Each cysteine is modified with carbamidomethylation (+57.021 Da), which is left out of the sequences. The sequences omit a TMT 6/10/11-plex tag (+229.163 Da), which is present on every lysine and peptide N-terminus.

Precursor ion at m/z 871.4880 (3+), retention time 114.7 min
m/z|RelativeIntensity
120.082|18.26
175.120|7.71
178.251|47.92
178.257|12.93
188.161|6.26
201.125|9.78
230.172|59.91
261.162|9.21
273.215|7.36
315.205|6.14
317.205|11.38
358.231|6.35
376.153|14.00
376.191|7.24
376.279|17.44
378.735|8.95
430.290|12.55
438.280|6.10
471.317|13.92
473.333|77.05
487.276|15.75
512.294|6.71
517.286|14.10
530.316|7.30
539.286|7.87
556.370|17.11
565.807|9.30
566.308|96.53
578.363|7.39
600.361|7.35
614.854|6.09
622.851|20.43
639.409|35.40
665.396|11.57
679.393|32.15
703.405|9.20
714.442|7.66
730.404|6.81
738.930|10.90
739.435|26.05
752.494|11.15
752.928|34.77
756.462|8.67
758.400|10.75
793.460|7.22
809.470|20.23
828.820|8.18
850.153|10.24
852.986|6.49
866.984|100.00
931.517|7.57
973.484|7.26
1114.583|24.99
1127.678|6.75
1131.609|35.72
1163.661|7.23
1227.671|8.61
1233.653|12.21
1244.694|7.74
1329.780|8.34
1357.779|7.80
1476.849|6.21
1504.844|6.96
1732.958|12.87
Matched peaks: 866.984 -> b12^2, 566.308 -> b7^2, 473.333 -> y2, 230.172 -> cleaved tag, 1131.609 -> b7, 752.928 -> b10^2, 679.393 -> b9^2, 739.435 -> b4-NH3, 1114.583 -> b7-NH3, 622.851 -> b8^2, 809.470 -> b11^2, 120.082 -> imm. F, 376.279 -> y1, 556.370 -> y3-CH4SO, 487.276 -> b2, 376.153 -> internal PYD, 1732.958 -> b12, 850.153 -> p-CH4SO^3, 261.162 -> internal IF, 703.405 -> y4-CH4SO, 378.735 -> b4^2, 756.462 -> b4, 1227.671 -> b8-NH3, 1329.780 -> a9, 1357.779 -> b9, 1244.694 -> b8, 931.517 -> y6-CH4SO, 600.361 -> b3, 530.316 -> internal LRPY, 376.191 -> internal FLD, 1504.844 -> b10, 358.231 -> b1, 1476.849 -> a10
Top candidate: QELRPYDIIFLDIM(ox)M(ox)PK (confidence 99%)
Formula: C114[13C]8H196N24[15N]2O32S2
Error: +10.0 ppm
Cleavages seen: 12 of 16
From protein: Stage 0 sporulation protein A homolog (Dhaf_4540, B8FWP3)
Observed mass: 2611.442 Da
Order not fixed by the main ion series: P5-D7, I13-M15

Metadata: The sample is from Desulfitobacterium hafniense DCB-2. Protease used: trypsin. Instrument and fragmentation method: Orbitrap Fusion Lumos, HCD.